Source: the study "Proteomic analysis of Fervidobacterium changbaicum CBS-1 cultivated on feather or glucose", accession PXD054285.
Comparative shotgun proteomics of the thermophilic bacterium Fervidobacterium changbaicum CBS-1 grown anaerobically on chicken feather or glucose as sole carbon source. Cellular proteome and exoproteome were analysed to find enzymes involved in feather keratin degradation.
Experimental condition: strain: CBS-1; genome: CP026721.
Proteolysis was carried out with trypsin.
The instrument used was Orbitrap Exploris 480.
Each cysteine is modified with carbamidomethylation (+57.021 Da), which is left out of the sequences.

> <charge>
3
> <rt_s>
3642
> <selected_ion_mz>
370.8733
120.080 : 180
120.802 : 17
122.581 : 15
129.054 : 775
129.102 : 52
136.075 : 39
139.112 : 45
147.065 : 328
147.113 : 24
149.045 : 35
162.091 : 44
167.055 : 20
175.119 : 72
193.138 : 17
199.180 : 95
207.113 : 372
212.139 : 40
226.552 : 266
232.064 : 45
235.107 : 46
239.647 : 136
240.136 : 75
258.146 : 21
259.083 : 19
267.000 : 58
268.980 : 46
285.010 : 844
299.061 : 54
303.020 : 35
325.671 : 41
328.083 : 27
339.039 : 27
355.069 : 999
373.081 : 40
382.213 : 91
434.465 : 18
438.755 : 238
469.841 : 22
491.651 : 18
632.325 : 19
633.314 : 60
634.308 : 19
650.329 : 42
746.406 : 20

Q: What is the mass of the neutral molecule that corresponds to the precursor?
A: 1109.598 Da, found by subtracting 1.00728 from the m/z and multiplying the difference by 3.

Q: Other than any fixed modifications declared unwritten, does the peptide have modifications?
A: No modification to report.

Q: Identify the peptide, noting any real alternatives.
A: SFLIGDFRR - 99%

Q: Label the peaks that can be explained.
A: 120.08: immonium F; 175.12: y1; 207.11: a2; 235.11: b2; 239.65: y3++; 325.67: y5++; 382.21: y6++; 438.76: y7++; 632.33: y5-H2O